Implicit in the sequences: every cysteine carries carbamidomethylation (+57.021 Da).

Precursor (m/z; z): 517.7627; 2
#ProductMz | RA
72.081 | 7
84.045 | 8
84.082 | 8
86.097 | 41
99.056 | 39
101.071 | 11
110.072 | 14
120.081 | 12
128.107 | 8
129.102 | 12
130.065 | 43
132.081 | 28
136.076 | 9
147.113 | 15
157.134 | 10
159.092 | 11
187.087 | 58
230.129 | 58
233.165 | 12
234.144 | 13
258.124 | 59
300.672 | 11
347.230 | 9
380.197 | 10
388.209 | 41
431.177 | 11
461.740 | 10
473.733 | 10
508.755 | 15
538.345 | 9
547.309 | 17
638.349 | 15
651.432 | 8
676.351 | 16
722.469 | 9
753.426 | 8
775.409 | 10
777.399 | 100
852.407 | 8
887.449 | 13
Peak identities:
147.113 y1
234.144 y2
347.230 y3
547.309 y5
676.351 y6
777.399 y7
258.124 b2
129.102 y1-H2O
380.197 y7-H2O++
473.733 y8-NH3++
230.129 a2
508.755 precursor-H2O++
431.177 int. TEAE
84.045 immonium E-H2O
84.082 immonium K-NH3
86.097 immonium L/I
159.092 immonium W
Peptide call: AWTEAEISK - confident, 99%
Mods: none; Elemental formula: C46H71N11O16; Theoretical neutral mass: 1033.5080 Da; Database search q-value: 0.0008; Residues whose order the peaks leave open: A1-W2, A5-E6

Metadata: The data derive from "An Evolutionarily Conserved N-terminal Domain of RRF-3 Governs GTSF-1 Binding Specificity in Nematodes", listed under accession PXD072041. The study covers Caenorhabditis briggsae and Pristionchus pacificus. Sample details: material: whole animals (gravid adults); genotype: wild type; treatment: IgG control (rabbit IgG); time: adult; extract: immunoprecipitation. For digestion, trypsin was used. Spectra were acquired by HCD fragmentation; the instrument was Q Exactive Plus.